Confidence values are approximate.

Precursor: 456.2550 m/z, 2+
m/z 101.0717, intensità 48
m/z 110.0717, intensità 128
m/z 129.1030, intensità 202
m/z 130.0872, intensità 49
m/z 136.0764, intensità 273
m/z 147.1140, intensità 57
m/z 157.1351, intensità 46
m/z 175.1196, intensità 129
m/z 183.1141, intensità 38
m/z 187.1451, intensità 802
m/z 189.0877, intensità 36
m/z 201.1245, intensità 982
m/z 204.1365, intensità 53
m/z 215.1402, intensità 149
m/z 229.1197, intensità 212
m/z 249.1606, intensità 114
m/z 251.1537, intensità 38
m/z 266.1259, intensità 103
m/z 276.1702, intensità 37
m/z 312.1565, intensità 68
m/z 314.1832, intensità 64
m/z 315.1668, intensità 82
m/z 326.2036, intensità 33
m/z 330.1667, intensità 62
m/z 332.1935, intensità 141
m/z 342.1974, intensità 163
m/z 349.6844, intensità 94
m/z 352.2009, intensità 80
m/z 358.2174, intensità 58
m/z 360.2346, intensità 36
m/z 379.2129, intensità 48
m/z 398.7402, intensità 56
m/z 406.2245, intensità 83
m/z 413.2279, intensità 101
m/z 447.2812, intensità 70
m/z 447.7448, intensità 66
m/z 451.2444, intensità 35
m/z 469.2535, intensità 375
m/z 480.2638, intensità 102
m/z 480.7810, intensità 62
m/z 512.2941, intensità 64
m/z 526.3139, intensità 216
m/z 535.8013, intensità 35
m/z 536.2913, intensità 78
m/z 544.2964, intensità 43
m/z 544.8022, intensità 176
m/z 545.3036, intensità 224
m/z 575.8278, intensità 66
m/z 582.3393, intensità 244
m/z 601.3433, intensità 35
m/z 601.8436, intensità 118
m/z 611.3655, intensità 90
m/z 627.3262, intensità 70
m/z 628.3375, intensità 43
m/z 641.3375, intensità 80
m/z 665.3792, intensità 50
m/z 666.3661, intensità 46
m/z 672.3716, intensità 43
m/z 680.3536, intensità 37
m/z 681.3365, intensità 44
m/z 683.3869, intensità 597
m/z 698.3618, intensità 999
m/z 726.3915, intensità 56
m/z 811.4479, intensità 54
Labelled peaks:
  101.0717 immonium Q
  110.0717 immonium H
  129.1030 y1-H2O
  130.0872 y1-NH3
  147.1140 y1
  201.1245 a2
  204.1365 y2
  229.1197 b2
  312.1565 b3-H2O
  314.1832 y3-H2O
  315.1668 y3-NH3
  330.1667 b3
  332.1935 y3
  342.1974 y6 2+
  352.2009 TLH internal
  379.2129 LHQ internal
  398.7402 y7 2+
  447.7448 prec-NH3 2+
  451.2444 y4-H2O
  469.2535 y4
  582.3393 y5
  665.3792 y6-H2O
  666.3661 y6-NH3
  683.3869 y6
Candidate: DLTLHQGK
Assignment confidence: very high
Other candidates: none found
Modifications: none
Mass error: +9.0 ppm
Share of listed intensity explained: 44%
Bonds covered: 7 of 7
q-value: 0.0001
Protein match: CoA-substrate-specific enzyme activase domain protein (DEACI_0520, A0A8S0W230)
Residues: 310-317
Neutral mass: 910.495 Da

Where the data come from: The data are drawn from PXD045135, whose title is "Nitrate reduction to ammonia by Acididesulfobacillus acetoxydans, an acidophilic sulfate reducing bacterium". Species sampled: Acididesulfobacillus acetoxydans. Recorded for this sample: strain: DSM 29876; material: cells; medium: anoxic basal medium with glycerol and yeast extract; time: mid-exponential phase; treatment: sulfate as electron acceptor (20 mM sulfate). The enzyme used for digestion was trypsin. Run on Orbitrap Exploris 480, fragmented with HCD.